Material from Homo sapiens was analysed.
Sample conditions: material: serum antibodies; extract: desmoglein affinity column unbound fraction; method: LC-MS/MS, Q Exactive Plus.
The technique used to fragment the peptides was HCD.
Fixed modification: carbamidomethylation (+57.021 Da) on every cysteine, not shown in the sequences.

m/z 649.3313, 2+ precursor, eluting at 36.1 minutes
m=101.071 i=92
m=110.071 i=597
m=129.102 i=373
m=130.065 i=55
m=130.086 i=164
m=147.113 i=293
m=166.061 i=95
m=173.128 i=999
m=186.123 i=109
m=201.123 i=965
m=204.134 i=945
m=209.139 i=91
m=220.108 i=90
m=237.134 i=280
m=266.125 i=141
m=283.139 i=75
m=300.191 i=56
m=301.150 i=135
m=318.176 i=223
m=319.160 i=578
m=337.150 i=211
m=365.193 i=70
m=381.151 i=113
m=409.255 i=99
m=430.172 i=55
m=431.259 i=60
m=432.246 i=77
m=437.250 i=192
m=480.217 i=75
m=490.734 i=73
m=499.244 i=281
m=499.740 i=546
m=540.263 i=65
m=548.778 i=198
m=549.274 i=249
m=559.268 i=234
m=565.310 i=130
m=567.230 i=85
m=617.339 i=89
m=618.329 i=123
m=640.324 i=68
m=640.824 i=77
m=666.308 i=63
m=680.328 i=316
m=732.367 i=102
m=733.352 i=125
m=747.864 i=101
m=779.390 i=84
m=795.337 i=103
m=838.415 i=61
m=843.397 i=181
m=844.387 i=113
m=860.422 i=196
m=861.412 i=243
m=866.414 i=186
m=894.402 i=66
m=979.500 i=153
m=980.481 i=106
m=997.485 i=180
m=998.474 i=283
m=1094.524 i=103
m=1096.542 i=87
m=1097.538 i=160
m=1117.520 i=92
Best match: TVVHQDWLN[Deamidated]GK
Match probability: 99%
PTMs: deamidation on N9; Theoretical neutral mass: 1296.6463 Da; Error: +1.4 ppm; Matched intensity: 77%; Protein match: Immunoglobulin heavy constant gamma 2 (IGHG2, P01859); Species: Homo sapiens; Stretches of unproven order: T1-V2
Ions assigned: 173.128 a2, 201.123 b2, 204.134 y2, 110.071 H immonium, 319.160 y3, 499.740 y8++, 129.102 y1-H2O, 680.328 b6, 147.113 y1, 998.474 y8, 237.134 internal-VH, 549.274 y9++, 861.412 y7, 437.250 b4, 866.414 b7, 843.397 y7-H2O, 130.086 y1-NH3, 1097.538 y9, 979.500 b8, 266.125 internal-HQ, 301.150 y5-NH3++, 565.310 b5, 733.352 y6, 618.329 y5, 381.151 internal-HQD, 844.387 y7-NH3, 186.123 y2-H2O, 1094.524 b9, 409.255 a4, 101.071 Q immonium, 209.139 internal-VH-CO, 567.230 internal-HQDW, 432.246 y4, 640.824 precursor-NH3++, 480.217 internal-VHQD, 490.734 y8-H2O++, 365.193 internal-VHQ, 640.324 precursor-H2O++, 540.263 y9-H2O++, 300.191 b3, 430.172 internal-QDW